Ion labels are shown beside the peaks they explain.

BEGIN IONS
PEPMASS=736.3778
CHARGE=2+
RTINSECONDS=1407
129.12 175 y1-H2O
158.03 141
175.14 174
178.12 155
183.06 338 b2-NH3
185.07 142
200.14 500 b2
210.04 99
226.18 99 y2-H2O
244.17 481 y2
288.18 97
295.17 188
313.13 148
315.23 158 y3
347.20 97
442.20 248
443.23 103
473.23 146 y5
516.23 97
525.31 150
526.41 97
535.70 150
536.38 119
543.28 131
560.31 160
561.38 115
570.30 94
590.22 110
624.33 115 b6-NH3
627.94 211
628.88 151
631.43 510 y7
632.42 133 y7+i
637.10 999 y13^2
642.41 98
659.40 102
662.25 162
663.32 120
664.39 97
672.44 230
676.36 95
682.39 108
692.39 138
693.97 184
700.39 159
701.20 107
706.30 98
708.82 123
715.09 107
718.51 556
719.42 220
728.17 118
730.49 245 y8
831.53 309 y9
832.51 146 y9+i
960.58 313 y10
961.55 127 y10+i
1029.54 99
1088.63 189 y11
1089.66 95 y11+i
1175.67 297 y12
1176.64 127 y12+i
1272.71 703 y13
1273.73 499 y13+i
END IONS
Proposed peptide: AQPSQETVGTSAAPK (prob. 99%)
Modified residues: none
Precursor mass error: +6.5 ppm
Intensity explained: 52%
Bonds covered: 10 of 14
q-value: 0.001
Protein: Uncharacterized protein (Tb09.160.4580, Q38EV0)
Residues: 136-150
Taxon: Trypanosoma brucei
Neutral mass: 1470.741 Da

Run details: The sample was obtained from Trypanosoma brucei. Conditions of this sample: strain: procyclic form 29-13; material: mitochondrial extract; extract: streptavidin pulldown of biotinylated proteins; genotype: RESC6-TurboID, RESC14 RNAi. Proteolysis was carried out with trypsin. Instrument used: Orbitrap Fusion Lumos. Fragmentation used: HCD. Fragment masses are of low resolution, good to about 0.5 m/z.